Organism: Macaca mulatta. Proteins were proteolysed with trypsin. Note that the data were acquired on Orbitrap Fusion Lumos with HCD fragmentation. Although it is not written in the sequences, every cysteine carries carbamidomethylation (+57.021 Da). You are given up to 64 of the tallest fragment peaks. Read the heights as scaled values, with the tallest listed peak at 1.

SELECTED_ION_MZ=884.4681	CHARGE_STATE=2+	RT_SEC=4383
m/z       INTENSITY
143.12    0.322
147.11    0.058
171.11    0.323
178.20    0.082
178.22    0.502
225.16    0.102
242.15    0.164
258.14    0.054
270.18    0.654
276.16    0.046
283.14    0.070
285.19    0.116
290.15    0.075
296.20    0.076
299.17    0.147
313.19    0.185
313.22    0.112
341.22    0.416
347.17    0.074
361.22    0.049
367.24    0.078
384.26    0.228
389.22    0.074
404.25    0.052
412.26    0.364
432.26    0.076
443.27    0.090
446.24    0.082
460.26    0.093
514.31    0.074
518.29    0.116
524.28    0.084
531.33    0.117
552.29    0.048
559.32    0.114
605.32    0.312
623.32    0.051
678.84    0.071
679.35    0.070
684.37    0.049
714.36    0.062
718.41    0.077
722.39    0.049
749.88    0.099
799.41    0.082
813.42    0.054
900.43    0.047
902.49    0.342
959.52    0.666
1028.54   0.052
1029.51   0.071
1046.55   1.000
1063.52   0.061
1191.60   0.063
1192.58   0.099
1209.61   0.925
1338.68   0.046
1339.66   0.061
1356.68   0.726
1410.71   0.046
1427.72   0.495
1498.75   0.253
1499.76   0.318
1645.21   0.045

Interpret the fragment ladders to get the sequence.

The precursor ion at m/z 884.4681 carries charge 2+, so its neutral mass is 1766.922 Da.

The y series is read from the C-terminus and starts from water plus a proton (19.018):
y1 147.11: +128.09 = K
y2 276.16: +129.05 = E
y3 404.25: +128.09 = K
y4 518.29: +114.04 = N
y5 605.32: +87.03 = S
y6 718.41: +113.09 = L/I
y8 902.49: +184.08 = maybe P + S; order not shown
y9 959.52: +57.03 = G
y10 1046.55: +87.03 = S
y11 1209.61: +163.06 = Y
y12 1356.68: +147.07 = F
y13 1427.72: +71.04 = A
y14 1498.75: +71.03 = A
Gap from the last y ion to MH+: 269.18 = maybe L/I + R; order not shown

The b-ion series, read from the N-terminus, with a start of 1.007 (one proton):
b2 171.11: +170.10 = maybe A + V, or G + L/I; order not shown
b3 270.18: +99.07 = V
b4 341.22: +71.04 = A
b5 412.26: +71.04 = A
b6 559.32: +147.06 = F
b7 722.39: +163.07 = Y

Partial sequence: (170.10 Da)VAAFYSG(184.08 Da)LSNKEK. Each L may be isoleucine.

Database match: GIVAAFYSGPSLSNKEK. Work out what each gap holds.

GI weighs 170.106, for the gap of 170.10.
PS weighs 184.085, for the gap of 184.08.
Peptide mass: 1766.920 Da (calculated).

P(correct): 99%
Annotation: 143.12: a2; 147.11: y1; 171.11: b2; 242.15: VAA internal; 258.14: y2-H2O; 270.18: b3; 276.16: y2; 290.15: AAF internal; 313.22: a4; 341.22: b4; 384.26: a5; 389.22: VAAF internal; 404.25: y3; 412.26: b5; 518.29: y4; 531.33: a6; 559.32: b6; 605.32: y5; 678.84: y12++; 714.36: y13++; 718.41: y6; 722.39: b7; 749.88: y14++; 799.41: y15++; 902.49: y8; 959.52: y9; 1028.54: y10-H2O; 1029.51: y10-NH3; 1046.55: y10; 1191.60: y11-H2O; 1192.58: y11-NH3; 1209.61: y11; 1338.68: y12-H2O; 1339.66: y12-NH3; 1356.68: y12; 1427.72: y13; 1498.75: y14; 1499.76: y14 M+1